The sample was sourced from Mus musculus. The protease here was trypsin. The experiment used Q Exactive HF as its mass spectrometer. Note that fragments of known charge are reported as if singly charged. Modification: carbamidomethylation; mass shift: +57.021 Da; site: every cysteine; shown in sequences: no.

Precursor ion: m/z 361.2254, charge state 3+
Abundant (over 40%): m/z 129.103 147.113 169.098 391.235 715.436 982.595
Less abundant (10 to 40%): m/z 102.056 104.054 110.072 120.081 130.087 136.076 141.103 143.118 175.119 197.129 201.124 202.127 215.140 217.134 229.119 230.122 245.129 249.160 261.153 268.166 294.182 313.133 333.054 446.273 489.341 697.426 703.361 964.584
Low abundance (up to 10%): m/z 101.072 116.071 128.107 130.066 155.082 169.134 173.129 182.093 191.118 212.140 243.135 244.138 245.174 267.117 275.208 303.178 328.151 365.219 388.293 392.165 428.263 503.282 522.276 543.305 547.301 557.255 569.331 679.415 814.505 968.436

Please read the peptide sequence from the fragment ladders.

Precursor m/z 361.2254 at 3+ works out to 1080.654 Da neutral mass.

Starting from water plus a proton (19.018), the y series reads from the C-terminus:
y1 147.113: +128.095 = K
y2 275.208: +128.095 = K
y3 388.293: +113.085 = L/I
y4 489.341: +101.048 = T
y6 715.436: +226.095 = a mass that would fit E + P
y7 814.505: +99.069 = V
y9 982.595: +168.090 = a mass that would fit A + P
Remaining mass between the last y ion and MH+: 99.07 = V

From a start of one proton (1.007), the b ions read from the N-terminal end:
b2 197.129: +196.122 = a mass that would fit P + V
b3 268.166: +71.037 = A

From b 197.129, y 982.595 and the neutral mass: 97.06 = P

That gives VPAV{226.095}TLKK; these steps do not settle the rest. Leu and Ile weigh the same, so both are written L.

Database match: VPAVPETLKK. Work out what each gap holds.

Gap 226.095 -> PE (226.095)
Whole peptide: calculated 1080.654 Da, measured 1080.654.

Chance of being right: 99%
Annotation: y1+ (147.113) | y2+ (275.208) | y3+ (388.293) | y4+ (489.341) | y4++ (245.174) | y6+ (715.436) | y7+ (814.505) | y9+ (982.595) | b2+ (197.129) | b3+ (268.166) | y1-H2O+ (129.103) | y1-NH3+ (130.087) | y6-H2O+ (697.426) | y9-H2O+ (964.584) | b5-H2O+ (446.273) | a2+ (169.134) | int. PET (328.151) | int. PAVP (365.219) | int. PETLK (569.331) | immonium E (102.056)